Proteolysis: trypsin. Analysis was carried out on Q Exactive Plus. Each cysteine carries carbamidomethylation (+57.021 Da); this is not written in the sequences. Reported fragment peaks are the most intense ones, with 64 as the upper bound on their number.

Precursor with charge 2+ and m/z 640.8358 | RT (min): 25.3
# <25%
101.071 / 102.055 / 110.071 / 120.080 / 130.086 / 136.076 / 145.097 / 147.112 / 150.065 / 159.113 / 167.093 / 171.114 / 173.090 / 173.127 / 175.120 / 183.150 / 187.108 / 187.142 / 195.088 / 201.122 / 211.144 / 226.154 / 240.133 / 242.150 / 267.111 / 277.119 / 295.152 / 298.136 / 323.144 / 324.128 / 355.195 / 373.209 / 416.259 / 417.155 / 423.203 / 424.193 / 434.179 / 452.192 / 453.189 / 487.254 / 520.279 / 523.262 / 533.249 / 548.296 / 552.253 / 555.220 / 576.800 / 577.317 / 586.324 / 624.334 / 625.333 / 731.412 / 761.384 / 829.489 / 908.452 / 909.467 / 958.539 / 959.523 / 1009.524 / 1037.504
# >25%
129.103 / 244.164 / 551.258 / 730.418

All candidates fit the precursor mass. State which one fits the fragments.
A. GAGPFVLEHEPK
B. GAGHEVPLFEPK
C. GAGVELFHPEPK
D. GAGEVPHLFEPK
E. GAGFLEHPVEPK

(B)

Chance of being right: 0.99
Peak assignments:
y1	147.112
y2	244.164
y3	373.209
y4	520.279
y6	730.418
y7	829.489
y8	958.539
y9^2	548.296
y10^2	576.800
b4	323.144
b5	452.192
b6	551.258
b8	761.384
b9	908.452
b10	1037.504
y1-H2O	129.103
y1-NH3	130.086
y2-H2O	226.154
y3-H2O	355.195
b5-H2O	434.179
b6-H2O	533.249
a2	101.071
a4	295.152
a5	424.193
a6	523.262
internal-GH-CO	167.093
internal-PL-CO	183.150
internal-GH	195.088
internal-PL	211.144
internal-HE	267.111
internal-FE	277.119
internal-GHE	324.128
internal-GHEV	423.203
internal-PLFE	487.254
immonium E	102.055
immonium H	110.071
immonium F	120.080